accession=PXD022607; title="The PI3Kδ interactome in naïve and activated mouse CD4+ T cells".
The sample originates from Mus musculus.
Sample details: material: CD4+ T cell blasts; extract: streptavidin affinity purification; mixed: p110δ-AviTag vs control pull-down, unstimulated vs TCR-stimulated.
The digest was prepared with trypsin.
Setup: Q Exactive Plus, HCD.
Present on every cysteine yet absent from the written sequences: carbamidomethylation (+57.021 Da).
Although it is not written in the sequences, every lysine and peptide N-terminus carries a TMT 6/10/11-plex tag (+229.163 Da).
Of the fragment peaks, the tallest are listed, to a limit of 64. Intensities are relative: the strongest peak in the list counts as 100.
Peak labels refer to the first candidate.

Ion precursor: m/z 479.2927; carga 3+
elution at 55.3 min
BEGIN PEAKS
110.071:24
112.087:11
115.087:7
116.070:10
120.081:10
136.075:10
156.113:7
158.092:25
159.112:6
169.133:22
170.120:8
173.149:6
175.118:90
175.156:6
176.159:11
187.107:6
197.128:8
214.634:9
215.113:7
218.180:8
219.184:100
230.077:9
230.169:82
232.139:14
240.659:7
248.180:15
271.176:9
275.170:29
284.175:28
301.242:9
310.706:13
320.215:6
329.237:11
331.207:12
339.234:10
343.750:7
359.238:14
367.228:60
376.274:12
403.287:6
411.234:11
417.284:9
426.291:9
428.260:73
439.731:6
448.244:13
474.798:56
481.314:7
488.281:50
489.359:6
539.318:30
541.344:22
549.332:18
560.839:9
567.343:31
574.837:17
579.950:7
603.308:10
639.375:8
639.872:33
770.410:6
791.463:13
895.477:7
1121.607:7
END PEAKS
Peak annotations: 175.118 -> y1 +R; 359.238 -> y3 +AL; 488.281 -> y4 +E; 603.308 -> y5 +N[Deamidated]; 329.237 -> b1 +V; 343.750 -> b2++ +K; 417.284 -> b3++ +F; 474.798 -> b4++ +N[Deamidated]; 539.318 -> b5++ +E; 574.837 -> b6++ +A; 158.092 -> y1-NH3; 271.176 -> y2-NH3; 301.242 -> a1; 112.087 -> imm R-NH3; 120.081 -> imm F; 230.169 -> cleaved tag
Proposed sequence: VKFN[Deamidated]EALR (near certain)
Modifications: deamidation on N4; Formula: C60[13C]8H112N14[15N]2O17; Calculated monoisotopic mass: 1434.8600 Da; Intensity explained: 37%; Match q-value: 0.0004